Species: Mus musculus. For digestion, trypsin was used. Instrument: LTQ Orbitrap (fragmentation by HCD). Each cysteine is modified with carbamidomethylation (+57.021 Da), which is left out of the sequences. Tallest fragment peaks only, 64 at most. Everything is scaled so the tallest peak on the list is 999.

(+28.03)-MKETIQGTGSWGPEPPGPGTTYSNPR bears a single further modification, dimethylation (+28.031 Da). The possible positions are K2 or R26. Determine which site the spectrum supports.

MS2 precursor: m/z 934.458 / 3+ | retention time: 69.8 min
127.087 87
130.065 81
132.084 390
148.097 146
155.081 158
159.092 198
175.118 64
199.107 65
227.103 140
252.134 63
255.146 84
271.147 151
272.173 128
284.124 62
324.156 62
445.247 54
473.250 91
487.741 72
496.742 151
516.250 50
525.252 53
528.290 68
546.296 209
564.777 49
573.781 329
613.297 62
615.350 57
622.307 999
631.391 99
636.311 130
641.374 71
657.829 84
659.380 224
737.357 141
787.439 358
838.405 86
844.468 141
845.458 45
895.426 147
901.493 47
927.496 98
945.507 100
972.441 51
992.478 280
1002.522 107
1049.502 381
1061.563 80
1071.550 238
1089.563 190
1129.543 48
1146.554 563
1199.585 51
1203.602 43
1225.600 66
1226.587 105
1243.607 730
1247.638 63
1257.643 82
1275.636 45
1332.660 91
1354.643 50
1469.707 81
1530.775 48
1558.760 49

y12++ at 622.307, y11 at 1146.554 and y12 at 1243.607: consistent with K2, not with R26. The answer is K2, corresponding to (+28.03)-MK(+28.03)ETIQGTGSWGPEPPGPGTTYSNPR.

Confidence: 90%
Fragment ions: 127.087: GP-CO internal | 132.084: a1 | 155.081: GP internal | 159.092: imm(W) | 175.118: y1 | 199.107: PE-CO internal | 227.103: PE internal | 252.134: PPG internal | 255.146: y2-NH3 | 272.173: y2 | 284.124: GPE internal | 324.156: PEP internal | 445.247: b3 | 473.250: y4 | 487.741: y9-H2O++ | 496.742: y9++ | 516.250: y10-H2O++ | 525.252: y10++ | 528.290: b4-H2O | 546.296: b4 | 564.777: y11-H2O++ | 573.781: y11++ | 613.297: y12-H2O++ | 622.307: y12++ | 636.311: y5 | 641.374: b5-H2O | 657.829: b12-H2O++ | 659.380: b5 | 737.357: y6 | 787.439: b6 | 838.405: y7 | 844.468: b7 | 895.426: y8 | 927.496: b8-H2O | 945.507: b8 | 992.478: y9 | 1002.522: b9 | 1049.502: y10 | 1061.563: a10 | 1071.550: b10-H2O | 1089.563: b10 | 1146.554: y11 | 1199.585: b23-H2O++ | 1225.600: y12-H2O | 1226.587: y12-NH3 | 1243.607: y12 | 1247.638: a11 | 1257.643: b11-H2O | 1275.636: b11 | 1332.660: b12 | 1354.643: y13-H2O | 1469.707: y14 | 1558.760: b14